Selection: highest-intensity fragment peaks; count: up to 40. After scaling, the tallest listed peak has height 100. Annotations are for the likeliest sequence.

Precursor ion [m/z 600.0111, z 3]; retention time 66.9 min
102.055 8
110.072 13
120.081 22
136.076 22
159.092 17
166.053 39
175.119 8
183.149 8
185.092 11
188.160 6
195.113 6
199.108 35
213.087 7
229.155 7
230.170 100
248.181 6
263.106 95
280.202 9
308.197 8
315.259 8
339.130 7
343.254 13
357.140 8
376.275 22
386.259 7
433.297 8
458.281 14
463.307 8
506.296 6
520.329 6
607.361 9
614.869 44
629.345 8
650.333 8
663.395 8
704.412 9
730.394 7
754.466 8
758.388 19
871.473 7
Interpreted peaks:
y(1) 166.053
y(2) 263.106
b(1) 343.254
b(2) 458.281
b(4) 629.345
b(5) 758.388
b(6) 871.473
b(7)++ 614.869
b(8)++ 663.395
y(2)-CH4SO 199.108
y(5)-CH4SO 506.296
a(1) 315.259
a(5) 730.394
int PPI 308.197
immonium E 102.055
tag ion 230.170
Top hit: [TMT6plex]-LDGNEIK[TMT6plex]PPIPM[Oxidation] - 0.98
Calculated mass: 1797.0112 Da | Share of listed intensity explained: 63% | Bond coverage: 9 of 11 | Neutral mass: 1797.011 Da | Peptide ends: one end was not made by the enzyme

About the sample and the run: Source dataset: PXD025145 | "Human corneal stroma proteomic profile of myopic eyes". The analysed material came from Homo sapiens. The sample: run type: fraction series; material: corneal stroma tissue (surgical lenticule); clinical group: myopia; tmt channels: low myopia (3 pools) and high myopia (3 pools); fraction: fraction 8. The digestion used trypsin. Precursors were fragmented using HCD; instrument: Q Exactive.